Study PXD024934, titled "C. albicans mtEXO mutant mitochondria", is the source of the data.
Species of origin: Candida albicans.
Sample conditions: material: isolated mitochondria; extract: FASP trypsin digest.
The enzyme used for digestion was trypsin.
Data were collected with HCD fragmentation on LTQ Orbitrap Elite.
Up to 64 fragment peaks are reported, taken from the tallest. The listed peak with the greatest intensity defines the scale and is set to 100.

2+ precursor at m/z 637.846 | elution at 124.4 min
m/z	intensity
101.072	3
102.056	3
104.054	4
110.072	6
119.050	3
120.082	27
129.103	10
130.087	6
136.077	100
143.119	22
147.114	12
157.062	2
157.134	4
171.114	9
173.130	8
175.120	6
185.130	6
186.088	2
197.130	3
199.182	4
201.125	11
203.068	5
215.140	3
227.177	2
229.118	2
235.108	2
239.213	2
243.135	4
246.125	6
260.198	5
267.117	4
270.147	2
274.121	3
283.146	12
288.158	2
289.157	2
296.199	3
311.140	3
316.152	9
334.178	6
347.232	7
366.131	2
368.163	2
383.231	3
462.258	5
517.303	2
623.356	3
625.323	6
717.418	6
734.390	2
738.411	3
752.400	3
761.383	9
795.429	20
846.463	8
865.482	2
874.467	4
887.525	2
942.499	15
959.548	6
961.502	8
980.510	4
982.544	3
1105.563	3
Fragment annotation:
147.114  y1 +K
260.198  y2 +L
517.303  y4 +EQ
717.418  y6 +SI
846.463  y7 +E
959.548  y8 +L
203.068  b2 +SD
316.152  b3 +I
129.103  y1-18
130.087  y1-17
288.158  a3
101.072  Imm-Q
102.056  Imm-E
Leading candidate: SDILESIEQLK
Estimated confidence: confident
Next best: none close
Mods: none; Matched intensity: 17%; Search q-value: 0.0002; Species: Candida albicans; Order taken from the database: S1-D2, S6-I7, E8-Q9